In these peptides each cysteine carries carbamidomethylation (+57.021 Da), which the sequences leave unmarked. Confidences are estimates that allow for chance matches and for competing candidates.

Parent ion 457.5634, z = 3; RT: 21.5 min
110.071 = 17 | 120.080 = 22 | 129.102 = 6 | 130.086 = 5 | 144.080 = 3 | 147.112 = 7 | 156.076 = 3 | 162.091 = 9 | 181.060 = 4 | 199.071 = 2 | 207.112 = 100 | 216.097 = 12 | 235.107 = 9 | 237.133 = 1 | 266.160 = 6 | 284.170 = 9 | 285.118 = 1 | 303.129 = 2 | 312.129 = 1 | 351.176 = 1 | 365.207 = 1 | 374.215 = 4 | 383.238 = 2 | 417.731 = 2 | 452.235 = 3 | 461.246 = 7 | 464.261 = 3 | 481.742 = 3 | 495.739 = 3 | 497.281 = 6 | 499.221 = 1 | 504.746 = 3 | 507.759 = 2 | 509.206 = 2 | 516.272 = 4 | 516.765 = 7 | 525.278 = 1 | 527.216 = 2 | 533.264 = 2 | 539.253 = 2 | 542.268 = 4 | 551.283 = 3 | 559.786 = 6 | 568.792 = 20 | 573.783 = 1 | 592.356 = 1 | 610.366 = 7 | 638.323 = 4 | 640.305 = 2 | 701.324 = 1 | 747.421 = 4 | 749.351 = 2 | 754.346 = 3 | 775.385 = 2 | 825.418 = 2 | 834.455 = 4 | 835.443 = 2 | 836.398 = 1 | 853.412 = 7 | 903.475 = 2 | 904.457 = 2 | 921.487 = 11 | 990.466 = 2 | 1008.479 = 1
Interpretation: SFSQSSHLNVHK
Match confidence: secure, 99%
Calculated monoisotopic mass: 1369.6739 Da; Error: -4.0 ppm; Share of listed intensity explained: 78%; Bond coverage: 10 of 11; Neutral mass: 1369.668 Da; Stretches of unproven order: S1-F2
Interpreted peaks:
imm. H	110.071
imm. F	120.080
y1-H2O	129.102
y1-NH3	130.086
y1	147.112
a2	207.112
int SQ	216.097
b2	235.107
int VH	237.133
y2-H2O	266.160
y2	284.170
int SQS-H2O	285.118
int SQS	303.129
int SSH	312.129
int NVH	351.176
y6++	374.215
y3	383.238
y7++	417.731
y8++	461.246
int HLNV	464.261
y4	497.281
y9-H2O++	516.272
y9-NH3++	516.765
y9++	525.278
y10-H2O++	559.786
y10++	568.792
y5	610.366
y6	747.421
y7	834.455
y8-H2O	903.475
y8-NH3	904.457
y8	921.487

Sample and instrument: The sample: run type: standard. The fragments were produced by HCD. Origin: chemical peptide synthesis.